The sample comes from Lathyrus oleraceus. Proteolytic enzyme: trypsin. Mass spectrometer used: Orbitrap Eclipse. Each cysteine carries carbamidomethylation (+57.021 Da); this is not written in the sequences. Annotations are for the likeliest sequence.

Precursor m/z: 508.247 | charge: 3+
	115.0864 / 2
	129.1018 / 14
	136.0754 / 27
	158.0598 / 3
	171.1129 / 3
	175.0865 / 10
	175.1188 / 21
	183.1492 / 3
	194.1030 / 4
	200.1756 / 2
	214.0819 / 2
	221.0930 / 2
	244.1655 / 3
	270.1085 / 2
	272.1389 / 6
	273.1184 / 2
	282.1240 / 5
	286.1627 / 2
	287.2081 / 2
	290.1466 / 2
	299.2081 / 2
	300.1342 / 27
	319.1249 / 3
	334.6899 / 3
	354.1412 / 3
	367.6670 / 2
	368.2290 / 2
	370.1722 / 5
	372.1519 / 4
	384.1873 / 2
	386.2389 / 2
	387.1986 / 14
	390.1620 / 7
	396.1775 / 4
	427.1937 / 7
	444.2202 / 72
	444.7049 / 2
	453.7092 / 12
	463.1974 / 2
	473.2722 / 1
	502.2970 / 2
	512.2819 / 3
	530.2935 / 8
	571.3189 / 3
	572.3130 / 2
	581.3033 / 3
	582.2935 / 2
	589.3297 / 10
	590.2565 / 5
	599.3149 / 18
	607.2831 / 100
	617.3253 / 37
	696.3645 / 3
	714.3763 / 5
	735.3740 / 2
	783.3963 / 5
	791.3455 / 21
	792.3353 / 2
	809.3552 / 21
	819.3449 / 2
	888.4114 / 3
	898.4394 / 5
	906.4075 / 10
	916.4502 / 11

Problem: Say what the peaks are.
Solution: y1 (175.1188) | y2 (290.1466) | y3 (387.1986) | y3^2 (194.1030) | y4 (444.2202) | y5 (607.2831) | y6 (809.3552) | y7 (906.4075) | y7^2 (453.7092) | b3 (299.2081) | b4 (386.2389) | b5 (473.2722) | b6 (530.2935) | b7 (617.3253) | b8 (714.3763) | b9 (916.4502) | y2-18 (272.1389) | y2-17 (273.1184) | y3-17 (370.1722) | y4-17 (427.1937) | y5-17 (590.2565) | y6-18 (791.3455) | y6-17 (792.3353) | y6-18^2 (396.1775) | y7-18^2 (444.7049) | b4-18 (368.2290) | b6-18 (512.2819) | b7-18 (599.3149) | b8-18 (696.3645) | b9-18 (898.4394) | a2 (200.1756) | a6 (502.2970) | a7 (589.3297) | internal-VA (171.1129) | internal-YG (221.0930) | internal-GPD (270.1085) | internal-PW[+15.9949] (300.1342) | internal-SSGS (319.1249) | internal-PW[+15.9949]Y (463.1974) | immonium Y (136.0754)

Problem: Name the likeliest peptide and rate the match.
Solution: KVASSGSPW[+15.9949]YGPDR, 90%

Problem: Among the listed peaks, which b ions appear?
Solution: b3, b4, b5, b6, b7, b8 and b9.

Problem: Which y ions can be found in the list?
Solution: y1, y2, y3, y4, y5, y6 and y7.

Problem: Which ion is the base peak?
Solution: The peak at m/z 607.2831 is y5: the last 5 residues (YGPDR), charge 1+.

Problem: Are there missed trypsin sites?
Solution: It contains 1, located after K1.